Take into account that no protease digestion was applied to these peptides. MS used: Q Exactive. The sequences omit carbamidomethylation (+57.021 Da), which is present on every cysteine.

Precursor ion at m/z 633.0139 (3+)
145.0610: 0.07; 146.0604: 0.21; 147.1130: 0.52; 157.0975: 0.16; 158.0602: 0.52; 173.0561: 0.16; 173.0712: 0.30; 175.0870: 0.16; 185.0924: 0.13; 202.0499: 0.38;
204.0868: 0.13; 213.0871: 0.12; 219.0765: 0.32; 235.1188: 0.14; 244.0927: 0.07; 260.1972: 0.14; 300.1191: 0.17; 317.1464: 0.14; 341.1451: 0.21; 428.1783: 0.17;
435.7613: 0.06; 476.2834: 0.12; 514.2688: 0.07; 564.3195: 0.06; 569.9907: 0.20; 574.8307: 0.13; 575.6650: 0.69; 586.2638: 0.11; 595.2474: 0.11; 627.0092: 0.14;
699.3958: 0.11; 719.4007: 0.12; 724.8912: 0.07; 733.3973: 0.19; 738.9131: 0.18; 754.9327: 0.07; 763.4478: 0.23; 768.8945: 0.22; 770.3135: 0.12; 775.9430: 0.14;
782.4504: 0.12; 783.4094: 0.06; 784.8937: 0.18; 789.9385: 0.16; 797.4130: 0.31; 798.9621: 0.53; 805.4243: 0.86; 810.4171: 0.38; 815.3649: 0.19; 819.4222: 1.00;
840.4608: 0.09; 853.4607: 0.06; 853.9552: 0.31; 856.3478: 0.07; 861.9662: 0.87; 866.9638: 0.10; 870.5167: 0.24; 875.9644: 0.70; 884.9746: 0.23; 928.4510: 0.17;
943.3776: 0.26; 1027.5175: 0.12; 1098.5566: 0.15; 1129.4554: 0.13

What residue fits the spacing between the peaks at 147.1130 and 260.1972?
A residue mass of 113.0841, that of leucine or isoleucine (L/I), matches the observed gap of 113.0842.

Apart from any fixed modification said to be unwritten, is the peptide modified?
Negative.

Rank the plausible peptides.
1. GDQAGTRELVAPRANTLK [0.99]

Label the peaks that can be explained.
- y1+, 147.1130
- y2+, 260.1972
- y8+, 870.5167
- y8++, 435.7613
- y14++, 763.4478
- y15++, 798.9621
- y16+++, 575.6650
- b2+, 173.0561
- b8+, 815.3649
- b9+, 928.4510
- b10+, 1027.5175
- b11+, 1098.5566
- b15++, 768.8945
- b16++, 819.4222
- b17++, 875.9644
- y7-NH3+, 782.4504
- y14-NH3++, 754.9327
- b16-H2O++, 810.4171
- b17-H2O++, 866.9638
- a2+, 145.0610
- parent-H2O+++, 627.0092